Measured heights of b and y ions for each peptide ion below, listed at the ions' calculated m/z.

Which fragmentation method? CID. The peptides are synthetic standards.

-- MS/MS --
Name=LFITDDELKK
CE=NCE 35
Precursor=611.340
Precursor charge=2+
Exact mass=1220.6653
m/z	Abund	ion
961.520	999	y8
848.436	979	y7
554.798	809	y9++
481.264	699	y8++
261.160	430	b2
747.388	260	y6
632.361	210	y5
517.334	110	y4
374.244	70	b3
590.318	70	b5
705.345	60	b6
947.472	60	b8
388.292	50	y3
834.388	50	b7
1108.589	50	y9
475.292	40	b4
1075.567	40	b9
424.722	30	y7++
275.208	20	y2

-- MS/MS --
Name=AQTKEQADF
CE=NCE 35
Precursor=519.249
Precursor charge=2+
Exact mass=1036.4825
m/z	Abund	ion
436.709	999	b8++
838.394	949	y7
872.411	549	b8
757.384	524	b7
281.113	475	y2
686.347	375	b6
166.086	325	y1
200.103	325	b2
737.346	225	y6
480.209	175	y4
558.288	175	b5
301.151	125	b3
483.730	125	y8++
352.150	100	y3
419.701	100	y7++
609.251	100	y5
379.196	75	b7++
429.246	50	b4
279.648	25	b5++

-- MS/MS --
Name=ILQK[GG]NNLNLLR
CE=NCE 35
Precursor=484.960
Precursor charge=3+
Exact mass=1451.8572
m/z	Abund	ion
613.852	999	y9++
515.330	619	y4
549.823	270	y8++
469.775	250	b7++
227.175	170	b2
670.394	130	y10++
401.287	120	y3
355.234	90	b3
428.754	80	y7++
597.372	80	b4
628.414	80	y5
288.203	70	y2
413.233	60	b6++
356.211	30	b5++
371.732	30	y6++
526.796	30	b8++
825.458	30	b6
175.119	20	y1
314.711	20	y5++
583.338	20	b9++
742.457	20	y6
258.169	10	y4++
639.880	10	b10++
711.415	10	b5

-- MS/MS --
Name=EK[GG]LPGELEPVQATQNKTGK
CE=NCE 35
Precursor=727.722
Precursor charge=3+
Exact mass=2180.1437
m/z	Abund	ion
848.947	999	y16++
905.489	120	y17++
586.325	70	y11++
703.370	50	b12++
485.272	40	b3
707.388	40	y13++
372.188	20	b2
650.846	20	y12++
800.420	20	y15++
1171.643	20	y11
771.910	10	y14++
776.426	10	y7
847.463	10	y8

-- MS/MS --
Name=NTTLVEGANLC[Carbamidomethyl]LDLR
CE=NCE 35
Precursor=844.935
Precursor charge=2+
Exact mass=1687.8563
m/z	Abund	ion
1031.530	999	y9
1160.573	899	y10
676.345	869	y5
903.472	569	y7
1259.641	519	y11
1013.526	430	b10
789.429	310	y6
529.298	250	b5
658.341	210	b6
737.390	210	y13++
974.509	210	y8
288.203	190	y2
516.314	180	y4
403.230	170	y3
786.399	170	b8
1173.557	120	b11
1286.641	120	b12
1372.725	120	y12
1401.668	120	b13
1514.752	100	b14
430.230	90	b4
900.442	90	b9
686.866	60	y12++
787.914	60	y14++
317.146	50	b3
630.324	40	y11++
715.362	40	b7
580.790	20	y10++
1473.773	20	y13
487.758	10	y8++